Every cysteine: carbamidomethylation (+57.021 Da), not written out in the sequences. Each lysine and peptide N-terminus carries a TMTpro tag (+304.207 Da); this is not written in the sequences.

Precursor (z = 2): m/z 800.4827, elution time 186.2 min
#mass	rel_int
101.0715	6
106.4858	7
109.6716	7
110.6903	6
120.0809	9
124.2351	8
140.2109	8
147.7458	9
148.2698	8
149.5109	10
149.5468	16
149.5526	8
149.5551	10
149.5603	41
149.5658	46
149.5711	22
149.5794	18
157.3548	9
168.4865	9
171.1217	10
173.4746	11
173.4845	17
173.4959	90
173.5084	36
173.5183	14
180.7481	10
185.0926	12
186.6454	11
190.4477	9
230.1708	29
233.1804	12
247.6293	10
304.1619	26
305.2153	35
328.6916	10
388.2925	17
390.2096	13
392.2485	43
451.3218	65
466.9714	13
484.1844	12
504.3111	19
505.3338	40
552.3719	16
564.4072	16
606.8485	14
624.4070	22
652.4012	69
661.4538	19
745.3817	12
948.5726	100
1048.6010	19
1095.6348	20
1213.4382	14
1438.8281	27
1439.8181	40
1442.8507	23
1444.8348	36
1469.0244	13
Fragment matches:
  120.0809 Imm-F
  305.2153 cleaved tag
  392.2485 b(1)
  451.3218 y(1)
  505.3338 b(2)
  552.3719 y(2)
  624.4070 a(3)
  652.4012 b(3)
  948.5726 y(6)
  1048.6010 b(7)
  1095.6348 y(7)
Likeliest peptide: SLFPGLETK
Probability correct: 0.98
Formula: C62[13C]14H124N12[15N]4O20
Calculated monoisotopic mass: 1598.9529 Da
Error: -1.3 ppm
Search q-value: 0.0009
Species: Mus musculus

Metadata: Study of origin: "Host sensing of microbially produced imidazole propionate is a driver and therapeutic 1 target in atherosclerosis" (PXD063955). This sample is of Mus musculus origin. The digesting enzyme was trypsin. These are HCD spectra acquired on Orbitrap Fusion.